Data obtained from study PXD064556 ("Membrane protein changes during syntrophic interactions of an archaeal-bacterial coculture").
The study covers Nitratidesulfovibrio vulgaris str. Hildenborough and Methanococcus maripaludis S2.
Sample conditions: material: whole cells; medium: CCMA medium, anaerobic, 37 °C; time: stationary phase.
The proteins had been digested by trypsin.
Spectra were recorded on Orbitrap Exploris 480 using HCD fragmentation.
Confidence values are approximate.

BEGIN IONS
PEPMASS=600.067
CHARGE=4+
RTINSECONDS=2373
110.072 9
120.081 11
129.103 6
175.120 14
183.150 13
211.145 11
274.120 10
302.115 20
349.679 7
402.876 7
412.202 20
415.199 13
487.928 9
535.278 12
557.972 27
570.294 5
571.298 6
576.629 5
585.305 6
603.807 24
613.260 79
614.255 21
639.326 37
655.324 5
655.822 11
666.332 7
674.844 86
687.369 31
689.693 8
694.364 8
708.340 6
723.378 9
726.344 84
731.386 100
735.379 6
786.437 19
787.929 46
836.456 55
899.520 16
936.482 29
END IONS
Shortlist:
1. ERPDDIPLLAAHFLDRYAER (confidence 0.99)
Share of listed intensity explained: 77%
Bonds covered: 10 of 19
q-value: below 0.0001
From protein: Transcriptional regulatory protein zraR (DVU_3381, Q725P3)
Location: 317-336
Species: Nitratidesulfovibrio vulgaris
Measured neutral mass: 2396.239 Da
Order taken from the database: E1-D5, F13-D15, R16-E19
Peak identities: [(110.072, "H immonium"), (120.081, "F immonium"), (175.120, "y1"), (183.150, "internal IP-CO"), (211.145, "internal IP"), (402.876, "y9³⁺"), (412.202, "b7²⁺"), (487.928, "y12³⁺"), (535.278, "y8²⁺"), (557.972, "y14³⁺"), (603.807, "y9²⁺"), (613.260, "b5"), (639.326, "y10²⁺"), (666.332, "y11-NH3²⁺"), (674.844, "y11²⁺"), (694.364, "y5"), (708.340, "b6-H2O"), (726.344, "b6"), (731.386, "y12²⁺"), (787.929, "y13²⁺"), (836.456, "y14²⁺"), (936.482, "b8")]